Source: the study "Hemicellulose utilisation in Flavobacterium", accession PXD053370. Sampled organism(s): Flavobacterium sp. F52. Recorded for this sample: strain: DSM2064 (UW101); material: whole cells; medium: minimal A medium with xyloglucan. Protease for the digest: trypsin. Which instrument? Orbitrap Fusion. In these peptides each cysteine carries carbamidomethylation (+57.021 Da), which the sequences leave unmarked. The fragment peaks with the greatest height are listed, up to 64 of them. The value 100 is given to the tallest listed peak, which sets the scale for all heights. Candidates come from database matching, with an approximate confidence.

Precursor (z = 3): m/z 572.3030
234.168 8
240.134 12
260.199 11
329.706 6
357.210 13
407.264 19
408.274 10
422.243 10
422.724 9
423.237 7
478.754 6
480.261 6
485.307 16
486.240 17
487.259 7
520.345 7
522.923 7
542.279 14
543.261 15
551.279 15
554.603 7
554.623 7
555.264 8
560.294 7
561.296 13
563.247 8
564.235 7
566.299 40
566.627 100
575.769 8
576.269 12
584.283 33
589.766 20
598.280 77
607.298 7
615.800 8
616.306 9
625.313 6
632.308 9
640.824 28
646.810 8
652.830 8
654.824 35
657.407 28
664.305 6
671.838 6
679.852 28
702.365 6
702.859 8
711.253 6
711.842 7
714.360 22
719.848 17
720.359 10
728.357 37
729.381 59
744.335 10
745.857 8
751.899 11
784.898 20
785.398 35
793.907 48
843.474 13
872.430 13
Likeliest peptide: KEVKEEEGEHIFIK - 0.95
PTMs: none
Molecular formula: C77H123N19O25
Calculated monoisotopic mass: 1713.8938 Da
Mass error: -3.8 ppm
Share of listed intensity explained: 66%
Bonds covered: 11 of 13
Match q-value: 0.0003
Measured neutral mass: 1713.887 Da
Order not shown by the fragments: G8-E9
Peak identities: 240.134 b2-H2O; 260.199 y2; 357.210 b3; 407.264 y3; 422.243 y7^2; 485.307 b4; 520.345 y4; 542.279 y9-H2O^2; 551.279 y9^2; 566.299 precursor-H2O^3; 566.627 precursor-NH3^3; 589.766 b10-NH3^2; 598.280 b10^2; 607.298 y10-NH3^2; 615.800 y10^2; 616.306 y10^2 isotope; 654.824 b11^2; 657.407 y5; 679.852 y11^2; 719.848 b12-NH3^2; 728.357 b12^2; 729.381 y12^2; 784.898 b13^2; 785.398 y13-NH3^2; 793.907 y13^2; 843.474 y7; 872.430 b7